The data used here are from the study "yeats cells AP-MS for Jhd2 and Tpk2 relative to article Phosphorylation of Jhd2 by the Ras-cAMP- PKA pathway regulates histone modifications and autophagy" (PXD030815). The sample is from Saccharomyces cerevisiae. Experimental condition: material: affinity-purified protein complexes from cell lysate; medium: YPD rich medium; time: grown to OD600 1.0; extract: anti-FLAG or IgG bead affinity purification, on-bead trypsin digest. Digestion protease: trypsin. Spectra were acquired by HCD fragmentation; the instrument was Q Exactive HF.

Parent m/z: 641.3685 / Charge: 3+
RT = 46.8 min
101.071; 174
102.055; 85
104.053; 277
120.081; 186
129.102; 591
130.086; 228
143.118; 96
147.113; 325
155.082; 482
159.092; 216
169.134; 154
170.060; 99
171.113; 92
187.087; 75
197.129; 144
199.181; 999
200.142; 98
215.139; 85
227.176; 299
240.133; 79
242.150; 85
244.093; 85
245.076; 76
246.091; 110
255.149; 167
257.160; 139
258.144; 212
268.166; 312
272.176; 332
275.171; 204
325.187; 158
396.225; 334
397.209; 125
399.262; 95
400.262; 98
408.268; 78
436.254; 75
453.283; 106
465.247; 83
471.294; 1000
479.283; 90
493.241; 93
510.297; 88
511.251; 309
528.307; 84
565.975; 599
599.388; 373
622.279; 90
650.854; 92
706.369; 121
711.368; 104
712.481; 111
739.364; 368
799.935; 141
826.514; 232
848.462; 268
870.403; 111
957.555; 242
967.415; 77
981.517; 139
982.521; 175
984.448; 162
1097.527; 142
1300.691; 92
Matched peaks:
y(1) 147.11
y(2) 275.17
y(4) 471.29
y(5) 599.39
y(6) 712.48
y(7) 826.51
y(8) 957.56
y(8)++ 479.28
y(11) 1300.69
y(11)++ 650.85
y(14)++ 799.94
y(15)++ 848.46
y(15)+++ 565.98
b(2) 227.18
y(1)-H2O 129.10
y(1)-NH3 130.09
y(2)-H2O 257.16
y(2)-NH3 258.14
y(4)-H2O 453.28
y(12)-NH3++ 706.37
a(2) 199.18
internal GL-CO 143.12
internal PG 155.08
internal PV-CO 169.13
internal GL 171.11
internal PV 197.13
internal LQ 242.15
internal QD 244.09
internal DE 245.08
internal MN 246.09
internal LPG 268.17
internal PVQ 325.19
internal PGLQ 396.23
internal PGLQD 511.25
imm. Q 101.07
imm. E 102.06
imm. M 104.05
Likeliest peptide: LLPGLQDEVMNIKPVQK
Estimated confidence: probable
PTMs: none
Calculated monoisotopic mass: 1921.0707 Da
Error: +6.8 ppm
Intensity explained: 73%
Bonds covered: 10 of 16
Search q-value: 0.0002
Cleavage: one end was not made by the enzyme
Residues whose order the peaks leave open: G4-Q6, D7-V9, P14-V15